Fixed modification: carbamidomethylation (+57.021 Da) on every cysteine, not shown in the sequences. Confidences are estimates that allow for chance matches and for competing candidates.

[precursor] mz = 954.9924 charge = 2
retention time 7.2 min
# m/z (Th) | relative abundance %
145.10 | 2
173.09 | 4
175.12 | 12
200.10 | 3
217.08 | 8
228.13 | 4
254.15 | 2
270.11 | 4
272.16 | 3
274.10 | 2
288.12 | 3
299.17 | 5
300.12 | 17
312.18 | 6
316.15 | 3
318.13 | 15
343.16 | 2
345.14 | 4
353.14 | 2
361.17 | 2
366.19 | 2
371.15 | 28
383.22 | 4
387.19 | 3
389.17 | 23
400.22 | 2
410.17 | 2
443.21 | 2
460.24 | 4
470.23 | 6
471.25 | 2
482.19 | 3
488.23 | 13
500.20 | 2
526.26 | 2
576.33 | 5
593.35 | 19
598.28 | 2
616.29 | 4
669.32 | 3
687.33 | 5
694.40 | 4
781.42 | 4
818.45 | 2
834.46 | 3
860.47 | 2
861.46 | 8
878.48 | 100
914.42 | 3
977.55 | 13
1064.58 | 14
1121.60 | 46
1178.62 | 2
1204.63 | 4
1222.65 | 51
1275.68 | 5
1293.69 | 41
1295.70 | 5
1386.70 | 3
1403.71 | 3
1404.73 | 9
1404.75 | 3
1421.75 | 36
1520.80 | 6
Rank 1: TDTAVQATGSVPSTPIAHR
Match confidence: 0.99
PTMs: none | Molecular formula: C80H133N25O29 | Calculated monoisotopic mass: 1907.9701 Da | Mass error: +0.1 ppm | Matched intensity: 90% | Backbone bonds with an ion: 16 of 18 | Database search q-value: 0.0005 | Residues whose order the peaks leave open: T1-D2, P15-I16
Annotation: [(175.12, "y1"), (312.18, "y2"), (383.22, "y3"), (593.35, "y5"), (694.40, "y6"), (781.42, "y7"), (878.48, "y8"), (977.55, "y9"), (1064.58, "y10"), (1121.60, "y11"), (1222.65, "y12"), (1293.69, "y13"), (1421.75, "y14"), (1520.80, "y15"), (217.08, "b2"), (318.13, "b3"), (389.17, "b4"), (488.23, "b5"), (616.29, "b6"), (687.33, "b7"), (366.19, "y3-NH3"), (576.33, "y5-NH3"), (860.47, "y8-H2O"), (861.46, "y8-NH3"), (1204.63, "y12-H2O"), (1275.68, "y13-H2O"), (300.12, "b3-H2O"), (371.15, "b4-H2O"), (470.23, "b5-H2O"), (598.28, "b6-H2O"), (669.32, "b7-H2O"), (914.42, "b10-H2O"), (361.17, "a4"), (145.10, "internal-TA-CO"), (173.09, "internal-TA"), (200.10, "internal-QA"), (228.13, "internal-VQ"), (254.15, "internal-TAV-H2O"), (270.11, "internal-DTA-H2O"), (272.16, "internal-TAV"), (288.12, "internal-DTA"), (299.17, "internal-AVQ"), (387.19, "internal-DTAV"), (400.22, "internal-TAVQ")]

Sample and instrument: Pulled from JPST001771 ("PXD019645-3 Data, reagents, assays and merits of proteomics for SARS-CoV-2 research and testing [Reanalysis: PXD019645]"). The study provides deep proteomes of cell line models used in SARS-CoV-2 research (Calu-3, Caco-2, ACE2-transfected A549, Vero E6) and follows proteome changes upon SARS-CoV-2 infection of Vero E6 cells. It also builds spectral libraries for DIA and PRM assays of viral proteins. Sample conditions: material: cells. The sample was digested using trypsin. Note that the instrument was Orbitrap Fusion Lumos.